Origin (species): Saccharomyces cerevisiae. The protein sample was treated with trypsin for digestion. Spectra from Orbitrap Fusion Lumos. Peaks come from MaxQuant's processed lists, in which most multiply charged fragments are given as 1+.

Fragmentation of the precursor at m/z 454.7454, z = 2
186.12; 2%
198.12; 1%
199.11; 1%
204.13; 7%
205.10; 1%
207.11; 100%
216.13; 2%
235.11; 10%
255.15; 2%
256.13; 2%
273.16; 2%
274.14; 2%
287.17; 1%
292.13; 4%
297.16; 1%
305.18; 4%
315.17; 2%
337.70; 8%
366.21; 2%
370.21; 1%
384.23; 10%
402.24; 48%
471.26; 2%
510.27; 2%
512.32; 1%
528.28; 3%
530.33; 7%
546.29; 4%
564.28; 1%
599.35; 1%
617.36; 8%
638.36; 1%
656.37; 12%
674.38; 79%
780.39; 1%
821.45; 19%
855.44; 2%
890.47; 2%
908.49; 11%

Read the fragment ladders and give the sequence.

For the precursor at m/z 454.7454 in charge state 2+, the neutral mass is 907.476 Da.

We read the y series from the C-terminus, starting from water plus a proton (19.018):
y2 204.13: +185.11 = a gap (could be G + K, in either order)
y3 305.18: +101.05 = T
y4 402.24: +97.06 = P
y5 530.33: +128.09 = K
y6 617.36: +87.03 = S
y7 674.38: +57.02 = G
y8 821.45: +147.07 = F
Remaining mass between the last y ion and MH+: 87.03 = S

Starting from a proton (1.007), the b series reads from the N-terminus:
b2 235.11: +234.10 = a gap (could be A + Y, or F + S, or H + P, in either order)
b3 292.13: +57.02 = G

Sequence with mass gaps: SFGSKPT<185.11>.

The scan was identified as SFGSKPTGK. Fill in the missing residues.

GK accounts for the 185.11 gap (calc. 185.116).
Peptide mass: 907.476 Da (calculated).

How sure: 0.99
Peak assignments:
207.11 a(2)
674.38 y(7)
402.24 y(4)
821.45 y(8)
656.37 y(7)-H2O
908.49 p
235.11 b(2)
384.23 y(4)-H2O
617.36 y(6)
337.70 y(7)++
204.13 y(2)
530.33 y(5)
292.13 b(3)
305.18 y(3)
216.13 internal SK
255.15 internal GSK-H2O
273.16 internal GSK
186.12 y(2)-H2O
256.13 internal PTG
199.11 internal PT
512.32 y(5)-H2O
599.35 y(6)-H2O
205.10 internal FG
287.17 y(3)-H2O
370.21 internal GSKP
198.12 internal SK-H2O